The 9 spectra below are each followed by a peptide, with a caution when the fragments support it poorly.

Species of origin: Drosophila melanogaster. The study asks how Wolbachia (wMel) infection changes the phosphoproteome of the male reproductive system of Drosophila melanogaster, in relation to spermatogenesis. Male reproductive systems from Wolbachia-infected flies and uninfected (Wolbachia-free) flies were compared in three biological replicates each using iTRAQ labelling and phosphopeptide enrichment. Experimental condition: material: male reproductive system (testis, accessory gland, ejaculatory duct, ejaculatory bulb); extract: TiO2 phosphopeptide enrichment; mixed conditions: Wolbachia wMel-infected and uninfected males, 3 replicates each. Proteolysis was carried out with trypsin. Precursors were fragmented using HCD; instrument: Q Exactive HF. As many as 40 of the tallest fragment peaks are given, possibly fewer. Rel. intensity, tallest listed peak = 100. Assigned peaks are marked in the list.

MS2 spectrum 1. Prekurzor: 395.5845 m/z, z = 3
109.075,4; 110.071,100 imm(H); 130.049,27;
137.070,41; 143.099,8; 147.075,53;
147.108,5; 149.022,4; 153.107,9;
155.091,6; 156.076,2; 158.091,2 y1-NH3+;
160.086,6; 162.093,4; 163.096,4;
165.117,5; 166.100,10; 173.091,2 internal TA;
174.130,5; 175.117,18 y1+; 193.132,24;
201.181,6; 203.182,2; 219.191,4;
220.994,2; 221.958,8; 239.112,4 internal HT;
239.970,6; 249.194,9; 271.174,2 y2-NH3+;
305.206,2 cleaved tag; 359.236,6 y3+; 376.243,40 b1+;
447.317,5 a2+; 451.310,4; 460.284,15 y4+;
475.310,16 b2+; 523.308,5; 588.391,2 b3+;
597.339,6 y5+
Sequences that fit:
1. (itraq8)-AVLHTALR - 0.99
Formula: C46[13C]7H93N16[15N]O13
Matched intensity: 46%
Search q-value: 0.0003
From protein: Glucose-6-phosphate isomerase (Pgi, P52029)
Species: Drosophila melanogaster
Observed mass: 1183.732 Da

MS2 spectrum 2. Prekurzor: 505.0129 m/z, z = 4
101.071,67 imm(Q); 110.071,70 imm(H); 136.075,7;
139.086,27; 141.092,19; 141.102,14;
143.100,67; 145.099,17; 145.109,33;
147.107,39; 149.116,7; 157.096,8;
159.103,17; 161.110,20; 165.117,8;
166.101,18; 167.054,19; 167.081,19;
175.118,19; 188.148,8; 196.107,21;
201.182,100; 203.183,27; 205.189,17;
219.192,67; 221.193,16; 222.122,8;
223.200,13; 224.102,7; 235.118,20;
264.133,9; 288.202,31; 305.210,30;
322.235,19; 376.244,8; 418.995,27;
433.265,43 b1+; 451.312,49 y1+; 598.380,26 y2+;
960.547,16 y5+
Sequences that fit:
1. (itraq8)-QTGTTS(ph)PPHQFK(itraq8) - 0.60
2. (itraq8)-QTGTT(ph)SPPHQFK(itraq8) - 0.10
3. (itraq8)-QT(ph)GTTSPPHQFK(itraq8) - 0.10
4. (itraq8)-QTGT(ph)TSPPHQFK(itraq8) - 0.05
From protein: Protein purity of essence (poe, Q9VLT5)
Species: Drosophila melanogaster
Observed mass: 2016.022 Da

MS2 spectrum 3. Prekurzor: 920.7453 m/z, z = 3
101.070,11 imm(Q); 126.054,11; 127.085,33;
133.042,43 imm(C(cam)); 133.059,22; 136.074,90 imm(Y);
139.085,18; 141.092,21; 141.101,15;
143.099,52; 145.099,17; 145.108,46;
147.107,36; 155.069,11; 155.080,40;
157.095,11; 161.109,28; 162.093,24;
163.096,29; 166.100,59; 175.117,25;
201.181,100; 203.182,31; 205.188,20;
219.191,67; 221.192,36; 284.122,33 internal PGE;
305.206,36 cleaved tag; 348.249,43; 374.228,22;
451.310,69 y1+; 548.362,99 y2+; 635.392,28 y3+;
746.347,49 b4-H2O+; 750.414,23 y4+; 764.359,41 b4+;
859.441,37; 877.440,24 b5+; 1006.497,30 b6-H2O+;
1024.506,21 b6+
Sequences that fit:
1. (itraq8)-SEQDLFY(ph)DC(cam)QGPGEDSPK(itraq8) - 0.90
Formula: C101[13C]14H175N28[15N]2O44PS
Matched intensity: 41%
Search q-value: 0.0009
Observed mass: 2759.214 Da

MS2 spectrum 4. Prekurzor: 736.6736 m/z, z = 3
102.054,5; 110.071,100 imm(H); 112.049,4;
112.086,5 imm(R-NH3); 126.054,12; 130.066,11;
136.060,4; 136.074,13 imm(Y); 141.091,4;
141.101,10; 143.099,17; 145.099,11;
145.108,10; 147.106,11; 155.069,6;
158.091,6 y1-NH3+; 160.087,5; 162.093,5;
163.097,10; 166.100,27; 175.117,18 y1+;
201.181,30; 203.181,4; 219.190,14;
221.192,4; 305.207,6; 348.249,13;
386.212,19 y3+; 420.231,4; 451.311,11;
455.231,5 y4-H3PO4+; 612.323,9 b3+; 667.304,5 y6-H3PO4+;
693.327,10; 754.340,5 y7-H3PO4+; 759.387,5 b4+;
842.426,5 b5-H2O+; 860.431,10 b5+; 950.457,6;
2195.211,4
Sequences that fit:
1. (itraq8)-SGYFTHVM(ox)ISPDS(ph)PNR - 0.98
Formula: C86[13C]7H143N25[15N]O32PS
Matched intensity: 44%
From protein: GH10642p (hebe, Q7K568)
Species: Drosophila melanogaster
Observed mass: 2206.999 Da

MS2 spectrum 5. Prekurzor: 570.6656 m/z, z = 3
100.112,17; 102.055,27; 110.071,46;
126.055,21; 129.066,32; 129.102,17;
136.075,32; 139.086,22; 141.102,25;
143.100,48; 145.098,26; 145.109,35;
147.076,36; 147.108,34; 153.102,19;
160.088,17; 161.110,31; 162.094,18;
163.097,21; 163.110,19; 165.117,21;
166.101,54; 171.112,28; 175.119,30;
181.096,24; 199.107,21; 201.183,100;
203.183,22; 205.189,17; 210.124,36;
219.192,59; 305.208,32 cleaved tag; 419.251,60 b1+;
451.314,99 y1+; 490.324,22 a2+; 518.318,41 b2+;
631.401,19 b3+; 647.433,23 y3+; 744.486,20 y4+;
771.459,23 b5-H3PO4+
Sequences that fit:
1. (itraq8)-NVLGT(ph)PPPVK(itraq8) - 0.99
Formula: C61[13C]14H129N18[15N]2O22P
Matched intensity: 26%
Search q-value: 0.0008
From protein: GH13213p (Rsph3, Q9VRY7)
Species: Drosophila melanogaster
Observed mass: 1708.975 Da

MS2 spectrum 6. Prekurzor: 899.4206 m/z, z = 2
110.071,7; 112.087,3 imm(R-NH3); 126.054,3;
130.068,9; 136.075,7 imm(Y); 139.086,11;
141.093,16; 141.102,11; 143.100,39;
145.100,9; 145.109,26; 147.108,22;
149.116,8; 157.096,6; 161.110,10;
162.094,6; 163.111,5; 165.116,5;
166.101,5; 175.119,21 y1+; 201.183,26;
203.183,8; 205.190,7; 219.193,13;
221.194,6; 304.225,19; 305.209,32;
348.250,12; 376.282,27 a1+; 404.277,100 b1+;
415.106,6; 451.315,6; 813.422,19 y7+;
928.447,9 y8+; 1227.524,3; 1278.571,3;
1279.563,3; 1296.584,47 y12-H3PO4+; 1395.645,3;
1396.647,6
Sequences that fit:
1. (itraq8)-VPSS(ph)DDFYGSALR - 0.45
2. (itraq8)-VPS(ph)SDDFYGSALR - 0.45
From protein: Uroporphyrinogen-III synthase (Uros2, Q9VF38)
Species: Drosophila melanogaster
Observed mass: 1796.827 Da

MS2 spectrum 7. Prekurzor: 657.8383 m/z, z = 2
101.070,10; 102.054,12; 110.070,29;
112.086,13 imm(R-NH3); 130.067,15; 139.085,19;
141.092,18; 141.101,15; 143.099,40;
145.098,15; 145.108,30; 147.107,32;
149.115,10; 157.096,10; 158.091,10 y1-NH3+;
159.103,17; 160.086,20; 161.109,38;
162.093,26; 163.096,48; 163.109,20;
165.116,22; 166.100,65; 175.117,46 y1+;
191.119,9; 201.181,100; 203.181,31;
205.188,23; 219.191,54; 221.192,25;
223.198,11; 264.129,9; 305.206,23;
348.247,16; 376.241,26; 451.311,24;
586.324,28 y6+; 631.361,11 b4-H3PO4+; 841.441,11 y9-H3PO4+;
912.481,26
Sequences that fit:
1. (itraq8)-ASVS(ph)PATAAR - 0.85
2. (itraq8)-AS(ph)VSPATAAR - 0.05
Formula: C45[13C]7H92N16[15N]O20P
Matched intensity: 12%
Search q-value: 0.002
From protein: E3 ubiquitin-protein ligase hyd (hyd, P51592)
Species: Drosophila melanogaster
Observed mass: 1313.662 Da

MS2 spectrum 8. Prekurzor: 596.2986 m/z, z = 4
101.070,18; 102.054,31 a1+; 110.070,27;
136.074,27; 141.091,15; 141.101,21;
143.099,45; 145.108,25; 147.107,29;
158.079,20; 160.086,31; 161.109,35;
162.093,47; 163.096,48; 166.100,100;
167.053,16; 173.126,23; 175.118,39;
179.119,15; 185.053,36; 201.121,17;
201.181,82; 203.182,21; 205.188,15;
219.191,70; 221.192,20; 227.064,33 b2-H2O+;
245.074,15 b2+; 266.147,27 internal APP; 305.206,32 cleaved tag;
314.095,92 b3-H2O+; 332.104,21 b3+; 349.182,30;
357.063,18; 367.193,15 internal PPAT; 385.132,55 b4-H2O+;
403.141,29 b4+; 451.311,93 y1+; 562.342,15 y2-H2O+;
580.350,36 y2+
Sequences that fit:
1. (ac)-SDSAVATSAS(ph)PVAAPPATVEK(itraq8) - 0.60
2. (ac)-SDSAVATS(ph)ASPVAAPPATVEK(itraq8) - 0.15
3. (ac)-SDSAVAT(ph)SASPVAAPPATVEK(itraq8) - 0.10
4. (ac)-SDSAVATSASPVAAPPAT(ph)VEK(itraq8) - 0.05
Observed mass: 2381.165 Da

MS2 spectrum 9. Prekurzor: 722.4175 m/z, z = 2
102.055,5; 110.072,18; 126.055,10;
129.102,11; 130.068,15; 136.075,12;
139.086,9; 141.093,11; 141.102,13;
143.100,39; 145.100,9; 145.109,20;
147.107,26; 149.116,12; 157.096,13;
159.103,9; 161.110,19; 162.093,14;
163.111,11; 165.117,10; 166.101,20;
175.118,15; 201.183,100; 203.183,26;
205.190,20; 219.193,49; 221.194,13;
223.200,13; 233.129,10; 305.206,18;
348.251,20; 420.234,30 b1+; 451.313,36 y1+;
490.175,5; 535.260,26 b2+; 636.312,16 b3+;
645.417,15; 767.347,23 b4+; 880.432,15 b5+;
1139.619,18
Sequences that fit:
1. (itraq8)-DDTMLLK(itraq8) - 0.99
Formula: C49[13C]14H110N14[15N]2O19S
Matched intensity: 19%
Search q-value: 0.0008
From protein: 60 kDa heat shock protein homolog 2, mitochondrial (Hsp60C, Q9VMN5)
Species: Drosophila melanogaster
Observed mass: 1442.820 Da